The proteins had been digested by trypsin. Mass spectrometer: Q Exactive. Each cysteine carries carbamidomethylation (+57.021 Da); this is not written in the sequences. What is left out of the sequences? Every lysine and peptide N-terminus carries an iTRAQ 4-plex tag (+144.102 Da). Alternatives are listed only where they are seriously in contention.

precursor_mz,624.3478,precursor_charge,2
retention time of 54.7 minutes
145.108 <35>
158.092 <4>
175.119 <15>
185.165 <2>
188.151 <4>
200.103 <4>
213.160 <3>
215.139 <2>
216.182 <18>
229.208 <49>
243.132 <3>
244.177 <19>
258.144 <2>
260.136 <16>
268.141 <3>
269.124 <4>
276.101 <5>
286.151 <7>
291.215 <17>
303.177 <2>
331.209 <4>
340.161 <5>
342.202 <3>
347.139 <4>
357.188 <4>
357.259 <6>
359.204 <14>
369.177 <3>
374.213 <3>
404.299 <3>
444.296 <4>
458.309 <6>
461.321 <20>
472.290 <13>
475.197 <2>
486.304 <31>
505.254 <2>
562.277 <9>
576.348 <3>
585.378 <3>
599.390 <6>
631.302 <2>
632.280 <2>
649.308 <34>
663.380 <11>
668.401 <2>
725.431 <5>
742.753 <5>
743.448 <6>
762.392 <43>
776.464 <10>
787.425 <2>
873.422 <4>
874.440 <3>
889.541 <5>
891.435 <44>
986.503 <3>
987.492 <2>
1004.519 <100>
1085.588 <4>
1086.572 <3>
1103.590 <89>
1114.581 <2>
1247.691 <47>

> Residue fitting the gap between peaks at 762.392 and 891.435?
The peaks are 129.043 apart, matching glutamate (E) with residue mass 129.043.

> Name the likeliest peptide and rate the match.
VLEISGMAQR [very high]

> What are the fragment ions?
intact tag at 145.11; y1-NH3 at 158.09; y1 at 175.12; int AQ at 200.10; int LE-CO at 215.14; a1 at 216.18; int LE at 243.13; b1 at 244.18; int ISG at 258.14; int SGM at 276.10; y2-NH3 at 286.15; y2 at 303.18; int SGMA at 347.14; y3-NH3 at 357.19; b2 at 357.26; y3 at 374.21; a3 at 458.31; b3 at 486.30; y4 at 505.25; y5 at 562.28; b4 at 599.39; y6-H2O at 631.30; y6-NH3 at 632.28; y6 at 649.31; b6-H2O at 725.43; b6 at 743.45; y7 at 762.39; y8-H2O at 873.42; y8 at 891.44; y9-H2O at 986.50; y9-NH3 at 987.49; y9 at 1004.52; precursor at 1247.69

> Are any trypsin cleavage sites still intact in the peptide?
No.

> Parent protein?
Major outer membrane protein P.IB (porB, P20148), residues 135 to 144 (not unique: other genes encoding it, 5).

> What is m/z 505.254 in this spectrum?
m/z 505.254 corresponds to y4, i.e. the last 4 residues (MAQR), charge 1+.